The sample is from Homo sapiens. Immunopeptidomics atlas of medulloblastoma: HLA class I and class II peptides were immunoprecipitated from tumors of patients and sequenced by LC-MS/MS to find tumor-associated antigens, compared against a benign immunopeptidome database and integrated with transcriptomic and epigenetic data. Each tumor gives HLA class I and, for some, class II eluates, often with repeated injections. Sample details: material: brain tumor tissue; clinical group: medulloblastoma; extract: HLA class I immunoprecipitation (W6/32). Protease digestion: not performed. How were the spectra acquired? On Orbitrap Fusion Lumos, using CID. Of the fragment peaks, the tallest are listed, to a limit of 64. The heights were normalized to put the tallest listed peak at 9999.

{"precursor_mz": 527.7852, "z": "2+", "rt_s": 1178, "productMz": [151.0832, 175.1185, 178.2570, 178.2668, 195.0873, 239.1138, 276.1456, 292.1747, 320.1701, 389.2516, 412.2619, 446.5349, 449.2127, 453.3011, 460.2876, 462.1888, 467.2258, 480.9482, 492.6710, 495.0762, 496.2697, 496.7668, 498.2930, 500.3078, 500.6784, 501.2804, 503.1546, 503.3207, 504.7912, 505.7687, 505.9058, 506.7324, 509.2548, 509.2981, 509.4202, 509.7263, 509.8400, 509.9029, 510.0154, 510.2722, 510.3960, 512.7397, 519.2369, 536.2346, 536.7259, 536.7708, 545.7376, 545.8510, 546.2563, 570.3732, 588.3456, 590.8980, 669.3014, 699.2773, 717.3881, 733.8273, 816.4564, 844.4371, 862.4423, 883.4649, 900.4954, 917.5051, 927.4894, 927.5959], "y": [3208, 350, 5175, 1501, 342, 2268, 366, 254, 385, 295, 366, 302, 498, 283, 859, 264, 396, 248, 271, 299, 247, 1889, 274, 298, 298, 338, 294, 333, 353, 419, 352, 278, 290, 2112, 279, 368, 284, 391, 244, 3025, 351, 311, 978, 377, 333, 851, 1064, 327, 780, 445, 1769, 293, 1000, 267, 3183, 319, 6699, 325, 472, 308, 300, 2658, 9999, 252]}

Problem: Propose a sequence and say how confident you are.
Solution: HTVEQATLR - 99%

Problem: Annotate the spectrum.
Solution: y1 at 175.1185, b2 at 239.1138, b3-H2O at 320.1701, y3 at 389.2516, b4-H2O at 449.2127, y4 at 460.2876, b4 at 467.2258, y5 at 588.3456, y6 at 717.3881, y7 at 816.4564, b8-H2O at 862.4423, y8 at 917.5051

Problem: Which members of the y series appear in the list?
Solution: y1, y3, y4, y5, y6, y7 and y8.